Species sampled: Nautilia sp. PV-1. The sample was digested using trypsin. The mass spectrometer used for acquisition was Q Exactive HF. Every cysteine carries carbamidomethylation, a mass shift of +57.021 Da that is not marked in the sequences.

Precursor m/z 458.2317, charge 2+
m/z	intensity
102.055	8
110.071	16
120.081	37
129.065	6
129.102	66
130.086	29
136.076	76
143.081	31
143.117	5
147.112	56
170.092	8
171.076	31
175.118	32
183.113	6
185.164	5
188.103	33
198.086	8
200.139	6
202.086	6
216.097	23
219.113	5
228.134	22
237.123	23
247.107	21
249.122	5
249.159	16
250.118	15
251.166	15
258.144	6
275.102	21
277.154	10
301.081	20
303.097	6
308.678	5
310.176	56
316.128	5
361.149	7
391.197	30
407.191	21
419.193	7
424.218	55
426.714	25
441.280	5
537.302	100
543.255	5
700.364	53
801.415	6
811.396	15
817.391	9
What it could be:
#1 NTYLNYK [firm, 99%]
Precursor error: -1.0 ppm | Intensity explained: 62% | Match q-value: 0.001 | From protein: DUF2393 domain-containing protein (NAMH_1556, B9L6F7) | Residues: 173-179 | Neutral mass: 914.449 Da | Order not fixed by the main ion series: none
Assignments:
102.055	8	n/a
110.071	16	n/a
120.081	37	n/a
129.065	6	n/a
129.102	66	y1-H2O
130.086	29	y1-NH3
136.076	76	Imm-Y
143.081	31	n/a
143.117	5	n/a
147.112	56	y1
170.092	8	n/a
171.076	31	n/a
175.118	32	n/a
183.113	6	n/a
185.164	5	n/a
188.103	33	a2
198.086	8	b2-H2O
200.139	6	int. LN-CO
202.086	6	n/a
216.097	23	b2
219.113	5	n/a
228.134	22	int. LN
237.123	23	n/a
247.107	21	n/a
249.122	5	n/a
249.159	16	int. YL-CO
250.118	15	n/a
251.166	15	n/a
258.144	6	n/a
275.102	21	n/a
277.154	10	int. YL
301.081	20	n/a
303.097	6	n/a
308.678	5	n/a
310.176	56	y2
316.128	5	n/a
361.149	7	b3-H2O
391.197	30	int. YLN
407.191	21	y3-NH3
419.193	7	n/a
424.218	55	y3
426.714	25	n/a
441.280	5	n/a
537.302	100	y4
543.255	5	n/a
700.364	53	y5
801.415	6	y6
811.396	15	n/a
817.391	9	n/a